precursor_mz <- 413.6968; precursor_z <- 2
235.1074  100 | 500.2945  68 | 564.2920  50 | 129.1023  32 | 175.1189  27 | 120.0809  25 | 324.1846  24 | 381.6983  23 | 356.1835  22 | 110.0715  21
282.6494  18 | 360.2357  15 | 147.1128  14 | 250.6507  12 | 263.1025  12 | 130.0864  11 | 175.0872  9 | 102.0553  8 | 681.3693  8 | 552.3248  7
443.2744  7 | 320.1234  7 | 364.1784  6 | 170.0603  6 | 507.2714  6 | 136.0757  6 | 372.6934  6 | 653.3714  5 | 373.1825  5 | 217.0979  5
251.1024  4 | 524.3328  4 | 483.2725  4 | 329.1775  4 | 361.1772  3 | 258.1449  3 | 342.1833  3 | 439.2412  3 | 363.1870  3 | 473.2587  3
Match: DFGM[Oxidation]GKR
Certainty: near certain
Not ruled out: none
Matched intensity: 69%; Order taken from the database: G5-K6
Peak identities: 235.11 is a2+, 500.29 is y5-CH4SO+, 564.29 is y5+, 175.12 is y1+, 120.08 is F immonium, 324.18 is y6-CH4SO++, 381.70 is p-CH4SO++, 356.18 is y6++, 282.65 is y5++, 360.24 is y3+, 250.65 is y5-CH4SO++, 263.10 is b2+, 443.27 is y4-CH4SO+, 320.12 is b3+, 507.27 is y4+

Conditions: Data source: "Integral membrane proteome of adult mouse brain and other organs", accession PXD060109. Sample from Mus musculus. Sample details: genotype: wild type; material: lung; extract: integral membrane fraction (carbonate-extracted); time: adult. Proteolysis was carried out with trypsin.